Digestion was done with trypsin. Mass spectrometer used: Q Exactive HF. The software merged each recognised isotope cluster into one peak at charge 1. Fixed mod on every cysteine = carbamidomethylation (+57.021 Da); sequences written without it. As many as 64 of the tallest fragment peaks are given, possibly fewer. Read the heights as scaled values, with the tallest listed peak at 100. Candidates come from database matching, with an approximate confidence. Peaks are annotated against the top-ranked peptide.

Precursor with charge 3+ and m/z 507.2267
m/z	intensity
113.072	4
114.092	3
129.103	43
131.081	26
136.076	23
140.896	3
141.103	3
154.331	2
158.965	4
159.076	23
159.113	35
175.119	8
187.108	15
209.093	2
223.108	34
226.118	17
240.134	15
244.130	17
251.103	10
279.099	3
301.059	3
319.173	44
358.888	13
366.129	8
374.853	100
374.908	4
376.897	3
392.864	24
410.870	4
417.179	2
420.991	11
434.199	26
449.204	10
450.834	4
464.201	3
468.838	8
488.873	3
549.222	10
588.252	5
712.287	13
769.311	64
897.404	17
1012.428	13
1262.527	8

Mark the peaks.
769.311 -> y7+, 319.173 -> y3+, 159.113 -> int(SV-CO), 223.108 -> int(SY-CO), 434.199 -> y4+, 131.081 -> a2+, 136.076 -> imm. Y, 159.076 -> b2+, 244.130 -> int(DK), 897.404 -> y8+, 187.108 -> int(SV), 240.134 -> b3-H2O+, 1012.428 -> y9+, 712.287 -> y6+, 549.222 -> y5+, 251.103 -> int(SY), 449.204 -> y8++, 175.119 -> y1+, 366.129 -> int(SYD), 1262.527 -> y11+, 588.252 -> y10++, 279.099 -> int(YD), 209.093 -> y4-NH3++

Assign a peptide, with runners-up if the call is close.
ASVSYDKGYDDGSR
Certainty: 0.99

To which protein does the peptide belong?
SnodProt1 (BJF96_g8681, A0A2J8F2T3), residues 19 to 32.

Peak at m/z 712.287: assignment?
For m/z 712.287, the assignment is y6+: the last 6 residues (YDDGSR), charge 1+.